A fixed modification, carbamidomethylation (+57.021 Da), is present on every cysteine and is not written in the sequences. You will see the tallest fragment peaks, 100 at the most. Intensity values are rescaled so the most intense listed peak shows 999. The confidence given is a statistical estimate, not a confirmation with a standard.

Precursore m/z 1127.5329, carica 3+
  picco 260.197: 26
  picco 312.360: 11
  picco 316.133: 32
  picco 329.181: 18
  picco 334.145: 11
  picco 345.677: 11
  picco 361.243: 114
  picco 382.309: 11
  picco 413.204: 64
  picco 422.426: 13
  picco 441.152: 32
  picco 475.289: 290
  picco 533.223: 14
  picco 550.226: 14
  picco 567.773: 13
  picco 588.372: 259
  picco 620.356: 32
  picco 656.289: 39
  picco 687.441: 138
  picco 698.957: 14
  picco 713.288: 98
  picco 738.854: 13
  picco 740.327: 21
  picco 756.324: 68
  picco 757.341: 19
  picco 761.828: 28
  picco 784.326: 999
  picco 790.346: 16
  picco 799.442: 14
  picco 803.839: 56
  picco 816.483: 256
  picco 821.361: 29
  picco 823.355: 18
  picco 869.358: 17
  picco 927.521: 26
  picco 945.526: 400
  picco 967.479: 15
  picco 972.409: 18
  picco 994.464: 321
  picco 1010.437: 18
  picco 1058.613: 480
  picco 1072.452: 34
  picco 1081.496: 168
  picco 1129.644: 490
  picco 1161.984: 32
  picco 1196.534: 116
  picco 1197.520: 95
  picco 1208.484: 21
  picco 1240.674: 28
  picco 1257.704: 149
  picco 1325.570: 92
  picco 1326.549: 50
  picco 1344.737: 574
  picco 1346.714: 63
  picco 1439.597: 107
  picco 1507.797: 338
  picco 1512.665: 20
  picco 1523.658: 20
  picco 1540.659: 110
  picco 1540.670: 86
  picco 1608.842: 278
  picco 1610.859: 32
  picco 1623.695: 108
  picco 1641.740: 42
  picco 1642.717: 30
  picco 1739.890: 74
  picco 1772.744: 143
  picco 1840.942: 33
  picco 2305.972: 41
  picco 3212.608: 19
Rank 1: DYDRYAPLSDENTTMTYSQALEEVLNTLK [confident]
Formula: C146H226N36O54S
Theoretical neutral mass: 3379.5766 Da
Precursor error: +0.1 ppm
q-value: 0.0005
Observed mass: 3379.577 Da
Identified fragments: [(260.197, "y2"), (316.133, "int(TTM-H2O)"), (329.181, "int(LNT)"), (334.145, "int(TTM)"), (361.243, "y3"), (413.204, "int(PLSD)"), (475.289, "y4"), (550.226, "b4"), (588.372, "y5"), (620.356, "y11-H2O^2"), (656.289, "int(PLSDEN)"), (687.441, "y6"), (713.288, "b5"), (761.828, "b13-H2O^2"), (784.326, "b6"), (816.483, "y7"), (821.361, "b14^2"), (927.521, "y8-H2O"), (945.526, "y8"), (994.464, "b8"), (1058.613, "y9"), (1081.496, "b9"), (1129.644, "y10"), (1161.984, "b20^2"), (1196.534, "b10"), (1240.674, "y11-NH3"), (1257.704, "y11"), (1325.570, "b11"), (1344.737, "y12"), (1439.597, "b12"), (1507.797, "y13"), (1512.665, "a13"), (1540.659, "b13"), (1608.842, "y14"), (1623.695, "b14-H2O"), (1739.890, "y15"), (1772.744, "b15"), (1840.942, "y16"), (2305.972, "b20-NH3")]

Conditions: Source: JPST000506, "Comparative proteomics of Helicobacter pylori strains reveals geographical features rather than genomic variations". Recorded for this sample: organism: Helicobacter pylori. Peptides were produced with trypsin as the protease.